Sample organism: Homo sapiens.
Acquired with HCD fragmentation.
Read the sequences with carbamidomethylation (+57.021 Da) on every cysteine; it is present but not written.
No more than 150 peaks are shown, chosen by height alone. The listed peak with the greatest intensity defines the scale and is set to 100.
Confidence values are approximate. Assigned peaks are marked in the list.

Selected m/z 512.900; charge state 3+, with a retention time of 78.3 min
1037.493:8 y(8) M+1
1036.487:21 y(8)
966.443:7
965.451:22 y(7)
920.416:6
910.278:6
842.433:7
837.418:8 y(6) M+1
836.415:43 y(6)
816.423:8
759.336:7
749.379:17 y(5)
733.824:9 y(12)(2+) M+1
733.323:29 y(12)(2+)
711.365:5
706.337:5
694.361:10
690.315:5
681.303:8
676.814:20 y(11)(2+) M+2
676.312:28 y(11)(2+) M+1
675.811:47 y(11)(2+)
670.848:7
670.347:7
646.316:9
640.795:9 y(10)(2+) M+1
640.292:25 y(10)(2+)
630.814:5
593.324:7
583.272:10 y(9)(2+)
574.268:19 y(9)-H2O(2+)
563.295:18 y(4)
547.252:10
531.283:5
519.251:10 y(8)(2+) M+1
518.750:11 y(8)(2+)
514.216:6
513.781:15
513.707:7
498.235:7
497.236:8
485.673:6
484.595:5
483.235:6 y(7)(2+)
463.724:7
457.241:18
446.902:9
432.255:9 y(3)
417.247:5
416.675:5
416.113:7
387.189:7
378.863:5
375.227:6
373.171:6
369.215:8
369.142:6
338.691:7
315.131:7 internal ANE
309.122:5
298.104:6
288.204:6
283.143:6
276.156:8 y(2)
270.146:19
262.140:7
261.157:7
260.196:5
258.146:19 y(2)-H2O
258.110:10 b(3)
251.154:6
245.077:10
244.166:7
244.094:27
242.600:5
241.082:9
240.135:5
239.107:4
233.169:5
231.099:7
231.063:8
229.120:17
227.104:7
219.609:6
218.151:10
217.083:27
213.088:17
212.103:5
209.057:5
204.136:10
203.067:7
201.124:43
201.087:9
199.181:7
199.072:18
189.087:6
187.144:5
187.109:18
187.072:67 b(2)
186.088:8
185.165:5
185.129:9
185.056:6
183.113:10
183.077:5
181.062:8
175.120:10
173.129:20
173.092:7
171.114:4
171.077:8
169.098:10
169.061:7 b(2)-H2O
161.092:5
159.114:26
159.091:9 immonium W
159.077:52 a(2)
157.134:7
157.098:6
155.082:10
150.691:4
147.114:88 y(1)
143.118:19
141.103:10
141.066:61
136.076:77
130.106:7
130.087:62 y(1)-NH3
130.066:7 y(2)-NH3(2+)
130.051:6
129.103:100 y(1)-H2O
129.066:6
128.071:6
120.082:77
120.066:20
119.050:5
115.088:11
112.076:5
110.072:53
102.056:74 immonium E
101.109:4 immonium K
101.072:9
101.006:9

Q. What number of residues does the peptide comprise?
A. The peptide has 13 residues.

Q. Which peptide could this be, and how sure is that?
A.
1. ADANEAESWMREK - high

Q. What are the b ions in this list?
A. b2 and b3.

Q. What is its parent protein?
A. Spectrin alpha chain, non-erythrocytic 1 (SPTAN1, Q13813), residues 897 to 909.

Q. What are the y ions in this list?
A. y1, y2, y3, y4, y5, y6, y7, y8, y9, y10, y11 and y12.